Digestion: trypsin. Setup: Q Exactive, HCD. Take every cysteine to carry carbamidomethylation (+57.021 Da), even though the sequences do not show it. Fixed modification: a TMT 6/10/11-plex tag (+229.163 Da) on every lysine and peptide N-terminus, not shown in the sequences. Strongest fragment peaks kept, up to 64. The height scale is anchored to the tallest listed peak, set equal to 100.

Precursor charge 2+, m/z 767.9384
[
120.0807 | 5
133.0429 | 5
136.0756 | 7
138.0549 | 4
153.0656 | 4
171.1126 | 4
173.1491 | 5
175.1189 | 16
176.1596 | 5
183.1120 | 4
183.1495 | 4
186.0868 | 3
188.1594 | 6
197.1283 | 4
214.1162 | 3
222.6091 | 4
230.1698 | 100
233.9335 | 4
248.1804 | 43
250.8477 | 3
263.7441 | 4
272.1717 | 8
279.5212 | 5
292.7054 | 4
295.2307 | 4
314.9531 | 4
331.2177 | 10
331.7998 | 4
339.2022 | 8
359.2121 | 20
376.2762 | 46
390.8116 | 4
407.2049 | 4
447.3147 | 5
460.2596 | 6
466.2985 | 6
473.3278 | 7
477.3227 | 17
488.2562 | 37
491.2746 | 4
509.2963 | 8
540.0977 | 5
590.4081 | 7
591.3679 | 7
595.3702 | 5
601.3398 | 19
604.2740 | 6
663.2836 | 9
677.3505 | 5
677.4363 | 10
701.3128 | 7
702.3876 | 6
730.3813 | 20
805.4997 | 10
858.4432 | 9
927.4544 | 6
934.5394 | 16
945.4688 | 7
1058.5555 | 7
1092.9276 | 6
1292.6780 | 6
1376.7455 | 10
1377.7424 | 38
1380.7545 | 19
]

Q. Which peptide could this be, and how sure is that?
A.
  EEIEQSLTK	almost certain

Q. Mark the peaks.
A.
ion	m/z
intact tag	230.1698
y(1)+	376.2762
b(2)+	488.2562
b(4)+	730.3813
b(1)+	359.2121
b(3)+	601.3398
y(2)+	477.3227
y(6)+	934.5394
a(1)+	331.2177
y(5)+	805.4997
y(4)+	677.4363
b(5)+	858.4432
b(6)+	945.4688
y(3)+	590.4081
b(7)+	1058.5555
a(2)+	460.2596
b(6)-H2O+	927.4544
a(4)+	702.3876

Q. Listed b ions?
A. b1, b2, b3, b4, b5, b6 and b7.

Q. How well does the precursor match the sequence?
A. With a calculated m/z of 767.9401, the error comes to -2.2 ppm.